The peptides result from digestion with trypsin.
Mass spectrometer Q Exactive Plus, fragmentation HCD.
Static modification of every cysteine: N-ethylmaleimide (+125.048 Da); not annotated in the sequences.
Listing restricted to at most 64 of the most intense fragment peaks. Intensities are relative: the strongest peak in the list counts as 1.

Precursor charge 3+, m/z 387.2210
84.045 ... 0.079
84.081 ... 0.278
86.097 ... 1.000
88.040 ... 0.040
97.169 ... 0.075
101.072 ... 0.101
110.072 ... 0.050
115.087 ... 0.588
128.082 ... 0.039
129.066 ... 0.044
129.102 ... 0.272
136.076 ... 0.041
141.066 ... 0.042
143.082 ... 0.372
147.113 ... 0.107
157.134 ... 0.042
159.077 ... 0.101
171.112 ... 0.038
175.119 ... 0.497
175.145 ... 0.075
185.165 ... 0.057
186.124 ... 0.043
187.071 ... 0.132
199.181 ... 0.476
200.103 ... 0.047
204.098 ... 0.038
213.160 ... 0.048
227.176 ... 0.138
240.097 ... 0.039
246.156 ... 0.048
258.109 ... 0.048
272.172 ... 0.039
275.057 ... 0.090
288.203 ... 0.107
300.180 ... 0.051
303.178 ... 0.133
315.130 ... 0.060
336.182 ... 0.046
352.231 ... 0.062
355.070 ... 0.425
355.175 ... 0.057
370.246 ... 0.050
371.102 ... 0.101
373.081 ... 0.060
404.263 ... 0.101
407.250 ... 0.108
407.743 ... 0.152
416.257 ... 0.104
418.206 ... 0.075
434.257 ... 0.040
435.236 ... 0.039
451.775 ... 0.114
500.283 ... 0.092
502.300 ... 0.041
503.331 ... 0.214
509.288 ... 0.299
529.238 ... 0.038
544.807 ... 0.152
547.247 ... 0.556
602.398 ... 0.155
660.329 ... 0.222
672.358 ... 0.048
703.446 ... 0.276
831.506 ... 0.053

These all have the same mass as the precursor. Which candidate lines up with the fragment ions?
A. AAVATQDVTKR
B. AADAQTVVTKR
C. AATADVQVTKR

Chosen: B (AADAQTVVTKR).

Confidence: 99%
Ions assigned: a2 115.087; y1 175.119; b2 143.082; y9++ 509.288; imm K-NH3 84.081; y6 703.446; y4 503.331; y5 602.398; y7-NH3++ 407.743; y10++ 544.807; y8++ 451.775; y7-H2O++ 407.250; y7++ 416.257; y3 404.263; imm Q 101.072; y9-H2O++ 500.283; imm Q-NH3 84.045; y6++ 352.231; internal DAQ 315.130; y7 831.506; b3 258.109; imm D 88.040; b3-H2O 240.097